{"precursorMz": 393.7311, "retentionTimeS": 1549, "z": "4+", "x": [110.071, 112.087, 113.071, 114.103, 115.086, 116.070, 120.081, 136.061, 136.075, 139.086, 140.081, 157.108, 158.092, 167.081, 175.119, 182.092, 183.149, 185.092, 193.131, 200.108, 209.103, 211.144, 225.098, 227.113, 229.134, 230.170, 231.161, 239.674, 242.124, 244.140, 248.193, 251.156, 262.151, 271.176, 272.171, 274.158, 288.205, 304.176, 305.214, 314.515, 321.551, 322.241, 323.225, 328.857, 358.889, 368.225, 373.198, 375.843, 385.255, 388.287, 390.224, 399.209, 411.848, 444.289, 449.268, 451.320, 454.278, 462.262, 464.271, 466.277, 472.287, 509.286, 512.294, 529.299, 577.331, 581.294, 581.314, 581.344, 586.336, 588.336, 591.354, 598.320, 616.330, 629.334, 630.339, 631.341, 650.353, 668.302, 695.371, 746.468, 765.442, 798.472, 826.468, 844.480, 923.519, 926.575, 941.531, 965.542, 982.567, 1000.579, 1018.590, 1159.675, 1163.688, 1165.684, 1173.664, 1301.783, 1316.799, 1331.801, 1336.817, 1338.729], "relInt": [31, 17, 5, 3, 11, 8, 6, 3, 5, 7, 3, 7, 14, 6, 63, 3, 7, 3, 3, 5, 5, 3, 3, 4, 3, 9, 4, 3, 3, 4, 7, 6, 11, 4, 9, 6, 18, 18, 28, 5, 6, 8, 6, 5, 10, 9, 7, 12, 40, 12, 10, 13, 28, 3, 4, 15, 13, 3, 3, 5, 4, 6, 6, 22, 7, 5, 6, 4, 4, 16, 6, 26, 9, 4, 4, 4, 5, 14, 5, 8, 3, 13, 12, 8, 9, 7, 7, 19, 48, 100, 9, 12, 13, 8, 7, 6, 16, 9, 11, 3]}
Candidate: (+304.21)-RK(+304.21)S(+79.97)IHSR
P(correct): 90%
Modified residues: a TMTpro tag on the N-terminus, a TMTpro tag on K2 and phosphorylation on S3
Precursor mass error: -0.1 ppm
Explained intensity: 20%
Cleavages seen: 5 of 6
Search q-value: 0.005
From protein: F-actin-uncapping protein LRRC16A (Carmil1, Q6EDY6)
Position in protein: 925-931
Species: Mus musculus
Peak labels: H immonium (110.071), R-NH3 immonium (112.087), y1-H2O (157.108), y1-NH3 (158.092), y1 (175.119), y3^2 (200.108), b1^2 (231.161), y2-H2O (244.140), y2 (262.151), cleaved tag (305.214), y3 (399.209), y4 (512.294), y5-H3PO4 (581.314)

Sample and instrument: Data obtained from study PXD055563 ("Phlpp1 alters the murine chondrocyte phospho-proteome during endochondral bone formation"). Taxon: Mus musculus. Conditions of this sample: material: chondrocytes; extract: phosphopeptide enriched (Fe-NTA); fraction: 08. Proteins were digested with trypsin. Spectra were acquired on Orbitrap Fusion Lumos.